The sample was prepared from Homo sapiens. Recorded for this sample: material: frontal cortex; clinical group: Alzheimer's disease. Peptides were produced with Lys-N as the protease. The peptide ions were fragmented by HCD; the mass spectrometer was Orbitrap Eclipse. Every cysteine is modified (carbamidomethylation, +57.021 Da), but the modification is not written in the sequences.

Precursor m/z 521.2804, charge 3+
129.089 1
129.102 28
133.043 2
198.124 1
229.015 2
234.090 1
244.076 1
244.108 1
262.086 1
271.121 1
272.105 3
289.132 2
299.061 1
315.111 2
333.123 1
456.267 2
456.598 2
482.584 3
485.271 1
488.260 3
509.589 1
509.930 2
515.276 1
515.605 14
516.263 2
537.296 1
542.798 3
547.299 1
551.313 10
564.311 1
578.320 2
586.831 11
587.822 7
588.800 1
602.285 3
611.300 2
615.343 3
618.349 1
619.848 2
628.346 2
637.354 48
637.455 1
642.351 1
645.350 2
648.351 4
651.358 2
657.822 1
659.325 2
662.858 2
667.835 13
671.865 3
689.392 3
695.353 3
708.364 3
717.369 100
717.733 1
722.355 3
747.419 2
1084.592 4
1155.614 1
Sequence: KCTAPTRVTCRLV
ID confidence: almost certain, 99%
Modifications: only the fixed ones
Chemical formula: C64H116N22O19S2
Monoisotopic mass: 1560.8229 Da
Mass error: -2.2 ppm
Bond coverage: 8 of 12
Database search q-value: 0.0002
Protein: Ankyrin-2 (ANK2, Q01484)
Precursor neutral mass: 1560.819 Da
Ions assigned:
y4 547.299
y5 648.351
y6 747.419
y9^2+ 551.313
y10^2+ 586.831
y11^2+ 637.354
y12^2+ 717.369
b2 289.132
b6 659.325
y9-NH3 1084.592
y9-NH3^2+ 542.798
y10-NH3^2+ 578.320
y11-H2O^2+ 628.346
y12-H2O^2+ 708.364
b2-H2O 271.121
b2-NH3 272.105
b11-NH3^2+ 657.822
prec-H2O^3+ 515.276
prec-NH3^3+ 515.605
int(CT-CO) 234.090
int(CT-H2O) 244.076
int(CT) 262.086
int(CTA-H2O) 315.111
int(CTA) 333.123
immonium C(cam) 133.043